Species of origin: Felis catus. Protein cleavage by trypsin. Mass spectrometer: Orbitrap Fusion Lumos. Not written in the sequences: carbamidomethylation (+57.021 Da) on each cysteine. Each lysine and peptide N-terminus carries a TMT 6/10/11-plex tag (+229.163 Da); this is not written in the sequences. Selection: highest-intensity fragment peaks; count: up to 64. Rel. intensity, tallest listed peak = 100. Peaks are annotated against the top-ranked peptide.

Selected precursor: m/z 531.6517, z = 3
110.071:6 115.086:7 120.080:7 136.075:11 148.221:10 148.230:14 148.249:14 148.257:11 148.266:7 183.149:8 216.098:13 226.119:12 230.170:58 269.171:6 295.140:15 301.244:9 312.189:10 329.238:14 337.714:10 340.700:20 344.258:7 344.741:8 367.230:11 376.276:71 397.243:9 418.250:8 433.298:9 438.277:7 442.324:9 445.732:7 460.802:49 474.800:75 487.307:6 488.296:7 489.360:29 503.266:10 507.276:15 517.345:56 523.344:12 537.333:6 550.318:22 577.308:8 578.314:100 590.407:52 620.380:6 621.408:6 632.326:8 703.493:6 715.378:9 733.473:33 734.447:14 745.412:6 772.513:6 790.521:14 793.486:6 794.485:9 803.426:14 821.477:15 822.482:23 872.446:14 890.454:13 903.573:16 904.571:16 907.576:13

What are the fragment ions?
y1+ +K at 376.276, y2+ +L at 489.360, y3+ +T at 590.407, y4+ +L at 703.493, y5+ +S at 790.521, b3+ +YGG at 507.276, b4+ +A at 578.314, b6+ +PQ at 803.426, b7+ +S at 890.454, y5-H2O+ at 772.513, b7-H2O+ at 872.446, a4+ at 550.318, GAP internal at 226.119, immonium Y at 136.075, tag ion at 230.170

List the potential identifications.
  YGGAPQSLTLK | secure, 99%

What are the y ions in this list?
y1, y2, y3, y4 and y5.

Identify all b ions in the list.
b3, b4, b6 and b7.